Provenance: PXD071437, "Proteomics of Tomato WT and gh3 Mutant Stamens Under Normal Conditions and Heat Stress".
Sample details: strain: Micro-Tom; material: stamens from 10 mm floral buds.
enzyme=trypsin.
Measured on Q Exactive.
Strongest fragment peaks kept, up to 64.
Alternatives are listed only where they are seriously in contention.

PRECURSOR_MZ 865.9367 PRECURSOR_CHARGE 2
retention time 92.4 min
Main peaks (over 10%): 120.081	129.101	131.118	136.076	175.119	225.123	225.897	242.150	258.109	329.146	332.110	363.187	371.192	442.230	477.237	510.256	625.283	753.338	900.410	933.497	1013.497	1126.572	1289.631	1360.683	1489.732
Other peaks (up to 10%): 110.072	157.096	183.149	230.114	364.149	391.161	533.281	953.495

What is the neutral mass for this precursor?
Take the m/z, subtract 1.00728, multiply what remains by 2, and you get 1729.859 Da.

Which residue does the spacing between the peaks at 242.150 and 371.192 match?
The observed gap, 129.042, agrees with the residue mass of glutamate (E), 129.043.

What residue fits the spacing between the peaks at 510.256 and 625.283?
They sit 115.027 apart, and that matches aspartate (D) (residue mass 115.027).

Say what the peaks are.
y(3): 363.187
y(4): 510.256
y(5): 625.283
y(6): 753.338
y(7): 900.410
y(8): 1013.497
y(9): 1126.572
y(10): 1289.631
y(11): 1360.683
y(12): 1489.732
b(2): 242.150
b(3): 371.192
b(4): 442.230
y(1)-H2O: 129.101
b(2)-NH3: 225.123
int QE-CO: 230.114
int QE: 258.109
int QEA: 329.146
int EAY: 364.149
int FQD: 391.161
int EAYL: 477.237
F immonium: 120.081
Y immonium: 136.076

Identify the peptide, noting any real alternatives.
{"IQEAYLIFQDFSEK": 0.99}

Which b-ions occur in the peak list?
b2, b3 and b4.

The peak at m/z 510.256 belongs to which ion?
m/z 510.256 = y(4); the last 4 residues (FSEK), charge 1+.